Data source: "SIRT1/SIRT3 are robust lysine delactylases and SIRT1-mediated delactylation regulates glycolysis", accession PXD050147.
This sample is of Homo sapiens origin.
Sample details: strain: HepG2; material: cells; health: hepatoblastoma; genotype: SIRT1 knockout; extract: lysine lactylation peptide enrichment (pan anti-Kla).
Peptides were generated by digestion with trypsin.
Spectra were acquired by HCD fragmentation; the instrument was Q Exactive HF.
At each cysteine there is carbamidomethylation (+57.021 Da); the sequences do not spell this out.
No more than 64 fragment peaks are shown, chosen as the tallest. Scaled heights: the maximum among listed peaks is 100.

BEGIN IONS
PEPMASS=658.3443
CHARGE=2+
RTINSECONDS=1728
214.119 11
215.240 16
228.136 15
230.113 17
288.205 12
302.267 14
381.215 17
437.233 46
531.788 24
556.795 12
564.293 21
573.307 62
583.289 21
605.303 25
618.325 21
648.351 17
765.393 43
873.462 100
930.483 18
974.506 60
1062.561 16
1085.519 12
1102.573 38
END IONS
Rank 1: NVQTPQCK(lac)LR (highly likely, 90%)
PTMs: lactylation on K8
Formula: C54H94N18O18S
Monoisotopic mass: 1314.6714 Da
Precursor mass error: +2.0 ppm
Source protein: Transcription regulator protein BACH1 (BACH1, O14867)
Residues: 178-187
Protein's organism: Homo sapiens
Precursor neutral mass: 1314.674 Da
Identified fragments: 214.119 b2, 228.136 VQ internal, 230.113 QT internal, 288.205 y2, 437.233 y6++, 648.351 y4, 873.462 y6, 974.506 y7, 1102.573 y8